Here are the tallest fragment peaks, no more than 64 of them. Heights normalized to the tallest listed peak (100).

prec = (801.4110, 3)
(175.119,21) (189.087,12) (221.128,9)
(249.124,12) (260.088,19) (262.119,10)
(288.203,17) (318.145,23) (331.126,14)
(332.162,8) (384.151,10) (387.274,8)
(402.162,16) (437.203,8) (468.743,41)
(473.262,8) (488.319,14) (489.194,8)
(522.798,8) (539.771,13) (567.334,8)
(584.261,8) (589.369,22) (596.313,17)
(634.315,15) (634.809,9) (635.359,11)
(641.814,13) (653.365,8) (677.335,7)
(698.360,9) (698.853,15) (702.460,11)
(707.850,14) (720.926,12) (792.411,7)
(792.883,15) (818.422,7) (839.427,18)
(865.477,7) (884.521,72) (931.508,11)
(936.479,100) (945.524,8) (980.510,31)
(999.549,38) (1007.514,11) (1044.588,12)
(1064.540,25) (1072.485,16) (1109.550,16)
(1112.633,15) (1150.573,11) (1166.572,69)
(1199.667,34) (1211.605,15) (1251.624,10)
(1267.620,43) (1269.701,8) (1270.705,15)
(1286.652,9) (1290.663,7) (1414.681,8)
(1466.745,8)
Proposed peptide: LPGLVAHQEVM[Oxidation]FGAPGETYTLR
Chance of being right: 90%
Alternatives: none
Modified residues: oxidation on M11
Calculated mass: 2401.2100 Da
Error: +0.5 ppm
Share of listed intensity explained: 31%
Cleavages seen: 10 of 21
Observed mass: 2401.211 Da
What each peak is: y8 = 936.479, y8²⁺ = 468.743, y10 = 1064.540, y1 = 175.119, y7 = 839.427, b11²⁺ = 596.313, y2 = 288.203, y11 = 1211.605, b10 = 1044.588, y9 = 1007.514, y5-H2O = 635.359, b13²⁺ = 698.360, b9²⁺ = 473.262, b10²⁺ = 522.798, b14 = 1466.745, y5 = 653.365, b9 = 945.524

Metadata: Sample conditions: organism: Synechococcus; treatment: cyanophage infection. Proteolysis was carried out with trypsin. Instrument: Q Exactive; fragmentation: HCD.